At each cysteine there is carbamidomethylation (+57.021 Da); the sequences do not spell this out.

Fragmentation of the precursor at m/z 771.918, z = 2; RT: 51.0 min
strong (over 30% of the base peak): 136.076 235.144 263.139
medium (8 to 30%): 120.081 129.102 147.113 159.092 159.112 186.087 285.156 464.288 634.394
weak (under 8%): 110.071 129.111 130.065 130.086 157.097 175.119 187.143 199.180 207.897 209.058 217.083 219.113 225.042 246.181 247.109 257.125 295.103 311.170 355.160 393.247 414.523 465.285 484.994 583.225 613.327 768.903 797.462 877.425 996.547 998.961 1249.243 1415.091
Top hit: VYVGQAQYGIAFVK [99%]
Molecular formula: C74H111N17O19
Calculated mass: 1541.8242 Da
Share of listed intensity explained: 73%
Measured neutral mass: 1541.821 Da
Residues the ladder does not order: V1-Y2, V3-Q5, A6-Q7, G9-I10
Peak assignments: 147.113 y(1), 246.181 y(2), 393.247 y(3), 464.288 y(4), 634.394 y(6), 797.462 y(7), 996.547 y(9), 263.139 b(2), 129.102 y(1)-H2O, 130.086 y(1)-NH3, 235.144 a(2), 157.097 internal VG, 186.087 internal GQ, 219.113 internal AF, 257.125 internal GQA, 285.156 internal VGQ, 120.081 Imm-F, 136.076 Imm-Y

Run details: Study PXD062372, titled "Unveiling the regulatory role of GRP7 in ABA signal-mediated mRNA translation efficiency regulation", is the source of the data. The sample derives from Arabidopsis thaliana. The study examines how abscisic acid signalling regulates mRNA translation efficiency in Arabidopsis through the RNA-binding proteins GRP7 and GRP8. In this proteomics part, FLAG-tagged ribosomal protein eL18 was immunoprecipitated from transgenic seedlings to identify ribosome-associated proteins, with wild-type Col-0 seedlings as the negative control. Anti-FLAG immunoprecipitation from three-day-old seedlings; elution in SDS buffer, Coomassie gel, in-gel DTT reduction, iodoacetamide alkylation, trypsin digestion, acetonitrile peptide extraction; nanoLC-MS/MS on Q Exactive. Conditions of this sample: material: seedlings, 3 days old; strain: Col-0; genotype: wild type (no FLAG tag); extract: anti-FLAG immunoprecipitate; method: in-gel digest, nanoLC-MS/MS Q Exactive. Protease used: trypsin. The peptide ions were fragmented by HCD.